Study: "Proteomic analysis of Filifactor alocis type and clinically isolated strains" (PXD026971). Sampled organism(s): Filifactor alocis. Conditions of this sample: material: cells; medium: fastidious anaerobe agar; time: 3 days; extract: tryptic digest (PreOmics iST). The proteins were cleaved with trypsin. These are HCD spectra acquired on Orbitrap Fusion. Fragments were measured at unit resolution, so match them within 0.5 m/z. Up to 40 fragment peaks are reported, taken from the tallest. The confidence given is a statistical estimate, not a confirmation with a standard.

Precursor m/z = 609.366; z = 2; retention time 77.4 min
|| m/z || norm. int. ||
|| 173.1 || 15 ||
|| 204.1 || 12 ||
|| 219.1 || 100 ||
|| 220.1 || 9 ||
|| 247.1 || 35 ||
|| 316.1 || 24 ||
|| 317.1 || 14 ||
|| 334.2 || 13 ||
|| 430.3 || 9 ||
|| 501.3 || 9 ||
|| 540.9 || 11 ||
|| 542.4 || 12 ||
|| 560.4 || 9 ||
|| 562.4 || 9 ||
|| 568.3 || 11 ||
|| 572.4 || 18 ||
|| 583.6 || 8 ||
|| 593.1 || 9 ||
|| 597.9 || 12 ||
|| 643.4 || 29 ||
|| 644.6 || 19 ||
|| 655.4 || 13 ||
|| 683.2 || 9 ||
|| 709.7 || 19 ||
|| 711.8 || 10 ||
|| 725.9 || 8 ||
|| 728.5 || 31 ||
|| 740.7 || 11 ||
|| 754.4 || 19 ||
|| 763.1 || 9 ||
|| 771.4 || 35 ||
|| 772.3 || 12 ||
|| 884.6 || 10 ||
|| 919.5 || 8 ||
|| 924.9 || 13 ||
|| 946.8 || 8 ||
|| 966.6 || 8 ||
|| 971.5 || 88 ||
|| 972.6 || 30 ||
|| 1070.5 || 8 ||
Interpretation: FVSIQAAALLGK
Match confidence: 0.99
Could also be: -
Modified residues: none
Chemical formula: C57H96N14O15
Theoretical neutral mass: 1216.7180 Da
Share of listed intensity explained: 61%
Cleavages seen: 9 of 11
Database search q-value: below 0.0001
Protein match: Acetate kinase (ackA, D6GU68)
Taxon: Filifactor alocis
Stretches of unproven order: G11-K12
Assignments:
219.1 → a2
971.5 → y10
771.4 → y8
247.1 → b2
972.6 → y10+i
643.4 → y7
316.1 → b3-H2O
754.4 → y8-NH3
572.4 → y6
334.2 → b3
772.3 → y8+i
204.1 → y2
884.6 → y9
430.3 → y4
501.3 → y5
1070.5 → y11